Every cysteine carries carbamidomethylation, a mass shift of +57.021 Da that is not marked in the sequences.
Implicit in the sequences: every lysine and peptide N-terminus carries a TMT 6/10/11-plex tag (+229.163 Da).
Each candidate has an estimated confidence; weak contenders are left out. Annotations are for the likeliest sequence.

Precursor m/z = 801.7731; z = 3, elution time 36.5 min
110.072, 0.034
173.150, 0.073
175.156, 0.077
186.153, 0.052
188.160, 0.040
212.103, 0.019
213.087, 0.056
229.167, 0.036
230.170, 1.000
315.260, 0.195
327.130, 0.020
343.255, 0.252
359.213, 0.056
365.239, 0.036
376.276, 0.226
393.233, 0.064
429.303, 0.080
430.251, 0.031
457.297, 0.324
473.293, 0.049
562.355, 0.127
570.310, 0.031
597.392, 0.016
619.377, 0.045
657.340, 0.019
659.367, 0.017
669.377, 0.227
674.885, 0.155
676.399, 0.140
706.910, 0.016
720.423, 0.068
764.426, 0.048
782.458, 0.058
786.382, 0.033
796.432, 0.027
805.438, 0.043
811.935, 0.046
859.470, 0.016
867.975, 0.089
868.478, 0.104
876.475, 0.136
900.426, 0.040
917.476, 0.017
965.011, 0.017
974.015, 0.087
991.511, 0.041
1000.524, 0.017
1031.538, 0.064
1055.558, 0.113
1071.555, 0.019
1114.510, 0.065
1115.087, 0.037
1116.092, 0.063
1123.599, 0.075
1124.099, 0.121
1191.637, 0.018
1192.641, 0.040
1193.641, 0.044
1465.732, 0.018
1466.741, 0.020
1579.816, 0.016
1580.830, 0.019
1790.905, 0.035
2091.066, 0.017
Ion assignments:
376.28: y1 +K
562.36: y2 +W
676.40: y3 +N
805.44: y4 +E
876.48: y5 +A
991.51: y6 +D
674.89: y7^2 +K
867.98: y11^2
974.02: y13^2 +PD
343.26: b1 +L
457.30: b2 +N
669.38: b4 +PD
782.46: b5 +I
1055.56: b8 +GTD
706.91: b9^2 +K
764.43: b10^2 +D
659.37: y3-NH3
859.47: y11-NH3^2
965.01: y13-H2O^2
315.26: a1
429.30: a2
212.10: internal NP
213.09: internal PD
327.13: internal NPD
473.29: internal DK
230.17: tag ion
868.48: y11^2+i
Proposed peptide: LNPDIGTDKDAENWK (99%)
Modifications: only the fixed ones | Elemental formula: C98[13C]12H174N23[15N]3O33 | Calculated monoisotopic mass: 2402.3050 Da | Matched intensity: 70% | Bonds covered: 11 of 14 | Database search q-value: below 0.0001 | Protein: L-lactate dehydrogenase B-A chain (ldhba, Q9PVK4) | Protein positions: 215-229 | Order taken from the database: P3-D4, G6-D8

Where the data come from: Material from Danio rerio was analysed. Sample conditions: material: testis; time: 21 days exposure. The proteins had been digested by trypsin. The peptides were measured on Q Exactive.